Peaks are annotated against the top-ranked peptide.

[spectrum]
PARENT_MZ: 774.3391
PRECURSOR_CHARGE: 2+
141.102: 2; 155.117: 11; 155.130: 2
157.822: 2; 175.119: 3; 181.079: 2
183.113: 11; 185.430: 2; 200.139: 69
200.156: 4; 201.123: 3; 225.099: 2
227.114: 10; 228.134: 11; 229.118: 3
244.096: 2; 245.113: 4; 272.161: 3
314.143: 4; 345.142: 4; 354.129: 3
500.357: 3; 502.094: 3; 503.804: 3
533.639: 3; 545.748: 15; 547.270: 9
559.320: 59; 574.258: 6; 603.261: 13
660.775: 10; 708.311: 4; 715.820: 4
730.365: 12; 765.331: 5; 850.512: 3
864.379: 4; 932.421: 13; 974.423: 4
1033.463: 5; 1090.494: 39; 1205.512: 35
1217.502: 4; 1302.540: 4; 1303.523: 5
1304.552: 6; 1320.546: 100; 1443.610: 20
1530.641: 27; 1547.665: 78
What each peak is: 200.139 = a2; 201.123 = internal-ID-CO; 225.099 = internal-SH; 227.114 = y2; 228.134 = b2; 229.118 = internal-ID; 314.143 = y3; 545.748 = y10++; 574.258 = y5; 603.261 = y11++; 660.775 = y12++; 708.311 = y13-H2O++; 730.365 = y6; 765.331 = precursor-H2O++; 932.421 = y8; 974.423 = b9; 1033.463 = y9; 1090.494 = y10; 1205.512 = y11; 1217.502 = b11-NH3; 1302.540 = y12-H2O; 1303.523 = y12-NH3; 1304.552 = b12-NH3; 1320.546 = y12; 1547.665 = precursor
Call: NIDDGTSDRPYSHA
Match probability: 99%
Competing matches: none found
Modified residues: none | Elemental formula: C63H94N20O26 | Error: -0.8 ppm | Bonds covered: 9 of 13 | Protein: Large ribosomal subunit protein eL27 (RPL27, P61353) | Position in protein: 28-41 | Organism: Homo sapiens | Measured neutral mass: 1546.664 Da | Specificity: one end was not made by the enzyme | Order taken from the database: N1-I2, S7-D8, P10-Y11, H13-A14

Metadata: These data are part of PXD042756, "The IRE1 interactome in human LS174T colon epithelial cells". The sample comes from Homo sapiens. Sample conditions: strain: LS174T; material: colon epithelial cell line. Digest: trypsin. MS used: Q Exactive. Processing: isotope clusters collapsed and converted to charge 1; other peaks left as measured.